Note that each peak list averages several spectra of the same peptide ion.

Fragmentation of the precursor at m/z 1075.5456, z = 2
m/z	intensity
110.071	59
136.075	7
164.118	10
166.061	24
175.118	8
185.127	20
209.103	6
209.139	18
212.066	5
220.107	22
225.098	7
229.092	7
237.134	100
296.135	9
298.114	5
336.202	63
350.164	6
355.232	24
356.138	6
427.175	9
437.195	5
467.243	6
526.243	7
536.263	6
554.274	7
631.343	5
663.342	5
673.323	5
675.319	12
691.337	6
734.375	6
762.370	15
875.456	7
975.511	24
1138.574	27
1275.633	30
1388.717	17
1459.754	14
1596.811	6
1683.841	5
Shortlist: {"VHVMSHALHYGTSVFEGIR[Label:13C(6)15N(4)]": "very high, 99%"}
Modified residues: a heavy SILAC label on R19 | Matched intensity: 82% | Bonds covered: 12 of 18 | Taxon: Escherichia coli
Marked peaks:
| m/z | ion |
|---|---|
| 237.134 | b2 |
| 336.202 | b3 |
| 110.071 | imm H |
| 1275.633 | y11 |
| 1138.574 | y10 |
| 975.511 | y9 |
| 355.232 | y3 |
| 185.127 | y1 |
| 209.139 | a2 |
| 1388.717 | y12 |
| 762.370 | b7 |
| 1459.754 | y13 |
| 296.135 | int(SHA) |
| 427.175 | int(MSHA) |
| 875.456 | b8 |
| 225.098 | int(SH) |
| 136.075 | imm Y |
| 554.274 | b5 |
| 734.375 | a7 |
| 536.263 | b5-H2O |
| 467.243 | b4 |
| 209.103 | int(HA) |
| 691.337 | b6 |
| 1596.811 | y14 |
| 356.138 | int(MSH) |
| 631.343 | y5 |
| 673.323 | b6-H2O |
| 663.342 | a6 |
| 1683.841 | y15 |

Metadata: Sample: Escherichia coli. Fragmentation was done with HCD.